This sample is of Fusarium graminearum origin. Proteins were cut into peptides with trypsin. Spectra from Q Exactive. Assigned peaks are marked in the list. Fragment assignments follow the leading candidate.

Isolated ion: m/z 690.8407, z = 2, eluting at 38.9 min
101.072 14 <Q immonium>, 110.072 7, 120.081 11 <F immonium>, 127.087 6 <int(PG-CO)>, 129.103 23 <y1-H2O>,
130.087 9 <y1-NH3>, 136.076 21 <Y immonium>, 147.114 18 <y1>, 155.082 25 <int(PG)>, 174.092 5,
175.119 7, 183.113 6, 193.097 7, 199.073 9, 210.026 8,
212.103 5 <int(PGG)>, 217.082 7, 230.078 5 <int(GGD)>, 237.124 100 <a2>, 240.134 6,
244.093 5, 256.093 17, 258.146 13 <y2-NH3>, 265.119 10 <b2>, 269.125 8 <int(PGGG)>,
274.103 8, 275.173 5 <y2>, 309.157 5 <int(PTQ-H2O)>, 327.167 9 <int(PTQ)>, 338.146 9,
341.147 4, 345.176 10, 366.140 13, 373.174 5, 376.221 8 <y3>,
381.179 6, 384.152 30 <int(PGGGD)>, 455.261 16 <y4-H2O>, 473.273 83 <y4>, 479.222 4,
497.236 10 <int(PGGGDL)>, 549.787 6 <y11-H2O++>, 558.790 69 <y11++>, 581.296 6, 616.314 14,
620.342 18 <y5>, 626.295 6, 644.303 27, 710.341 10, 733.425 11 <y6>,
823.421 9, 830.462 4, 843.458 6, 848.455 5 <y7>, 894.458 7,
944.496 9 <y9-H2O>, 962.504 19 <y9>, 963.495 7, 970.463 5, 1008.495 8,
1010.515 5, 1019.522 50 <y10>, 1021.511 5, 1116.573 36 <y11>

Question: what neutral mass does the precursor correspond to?
The m/z less the proton mass (1.00728), all multiplied by 2, is 1379.667 Da.

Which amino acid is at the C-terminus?
K, lysine.

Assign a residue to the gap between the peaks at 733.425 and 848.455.
Difference 115.030, in line with aspartate (D) (residue mass 115.027).

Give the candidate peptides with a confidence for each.
TYPGGGDLFPTQK (99%)

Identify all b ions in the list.
b2.